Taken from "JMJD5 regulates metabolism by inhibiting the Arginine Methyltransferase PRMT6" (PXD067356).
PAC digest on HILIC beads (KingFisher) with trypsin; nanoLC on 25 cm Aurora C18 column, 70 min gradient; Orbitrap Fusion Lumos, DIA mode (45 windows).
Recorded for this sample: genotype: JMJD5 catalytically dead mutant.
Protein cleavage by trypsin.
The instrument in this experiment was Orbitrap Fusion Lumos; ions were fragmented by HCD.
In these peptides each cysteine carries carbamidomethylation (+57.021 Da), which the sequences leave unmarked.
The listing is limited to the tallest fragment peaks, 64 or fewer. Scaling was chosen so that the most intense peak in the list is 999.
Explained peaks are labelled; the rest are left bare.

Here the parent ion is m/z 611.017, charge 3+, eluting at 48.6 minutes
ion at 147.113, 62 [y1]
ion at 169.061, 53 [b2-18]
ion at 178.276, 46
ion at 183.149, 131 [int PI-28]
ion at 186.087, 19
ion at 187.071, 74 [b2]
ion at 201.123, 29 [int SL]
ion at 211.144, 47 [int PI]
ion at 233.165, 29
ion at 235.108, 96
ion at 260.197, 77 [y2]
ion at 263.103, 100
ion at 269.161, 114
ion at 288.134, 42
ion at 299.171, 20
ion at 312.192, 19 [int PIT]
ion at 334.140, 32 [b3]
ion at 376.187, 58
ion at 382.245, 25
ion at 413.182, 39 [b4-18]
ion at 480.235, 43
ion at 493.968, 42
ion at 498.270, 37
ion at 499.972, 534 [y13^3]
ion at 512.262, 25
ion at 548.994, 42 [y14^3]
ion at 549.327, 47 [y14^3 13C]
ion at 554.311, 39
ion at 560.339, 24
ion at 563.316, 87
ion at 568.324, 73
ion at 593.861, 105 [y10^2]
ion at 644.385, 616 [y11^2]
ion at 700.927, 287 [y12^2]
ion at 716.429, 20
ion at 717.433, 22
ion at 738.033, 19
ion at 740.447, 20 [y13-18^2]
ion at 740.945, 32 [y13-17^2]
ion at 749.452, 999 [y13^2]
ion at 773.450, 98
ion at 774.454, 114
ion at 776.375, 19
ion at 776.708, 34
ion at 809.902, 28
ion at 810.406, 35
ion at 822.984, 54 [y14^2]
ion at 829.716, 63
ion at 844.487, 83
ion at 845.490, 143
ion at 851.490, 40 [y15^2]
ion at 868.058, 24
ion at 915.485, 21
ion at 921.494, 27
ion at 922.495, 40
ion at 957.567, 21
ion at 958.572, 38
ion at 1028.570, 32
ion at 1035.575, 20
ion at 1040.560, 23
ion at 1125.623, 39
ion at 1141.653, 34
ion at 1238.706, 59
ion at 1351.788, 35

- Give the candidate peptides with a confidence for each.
  EGFPITSLREINTILK
P(correct): 99%
Apparently also in the isolation window: DFLAGGVAAAISK/2 at m/z 610.34, with b2 263.103, b3 376.187, y6 560.339, y8 716.429, y9 773.450, y10 844.487, y11 957.567